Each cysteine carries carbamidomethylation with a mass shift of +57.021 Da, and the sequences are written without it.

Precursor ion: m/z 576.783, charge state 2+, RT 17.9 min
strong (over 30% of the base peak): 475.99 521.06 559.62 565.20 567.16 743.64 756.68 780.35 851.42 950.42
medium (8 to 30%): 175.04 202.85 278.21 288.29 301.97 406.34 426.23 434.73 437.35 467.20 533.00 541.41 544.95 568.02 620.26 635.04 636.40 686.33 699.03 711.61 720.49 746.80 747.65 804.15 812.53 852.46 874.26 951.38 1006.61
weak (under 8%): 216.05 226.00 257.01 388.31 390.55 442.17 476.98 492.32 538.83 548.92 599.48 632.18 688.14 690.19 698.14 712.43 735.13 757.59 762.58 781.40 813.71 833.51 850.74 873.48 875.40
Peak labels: 278.21: y2, 406.34: y3, 521.06: y4, 620.26: y5, 780.35: y6, 851.42: y7, 426.23: y7^2, 950.42: y8, 475.99: y8^2, 541.41: y9^2, 202.85: b2, 301.97: b3, 533.00: b5, 632.18: b6, 1006.61: b9, 388.31: y3-H2O, 175.04: a2, 781.40: y6 iso1, 852.46: y7 iso1, 951.38: y8 iso1
Call: AMVACVDKMK, confident
Calculated monoisotopic mass: 1151.5501 Da
Intensity explained: 40%
Cleavages seen: 9 of 9
Observed mass: 1151.551 Da
Order taken from the database: none

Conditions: Species in the dataset: Acetobacterium wieringae and Anaerotignum neopropionicum DSM 3847. Conditions of this sample: strain: Acetobacterium wieringae strain JM + Anaerotignum neopropionicum DSM 3847; material: cell pellet; treatment: carbon monoxide with 20 mM acetate; medium: basal medium with 1 mM formate, 0.1 g/L yeast extract, 20 mM acetate, CO/N2/CO2 (50:30:20) headspace; time: day 15; extract: SDS lysate, in-gel trypsin digest; fraction: gel slice 2. Enzyme: trypsin. Mass spectrometer: LTQ Orbitrap. Fragmentation method: CID. Fragment m/z values are accurate only to about 0.5.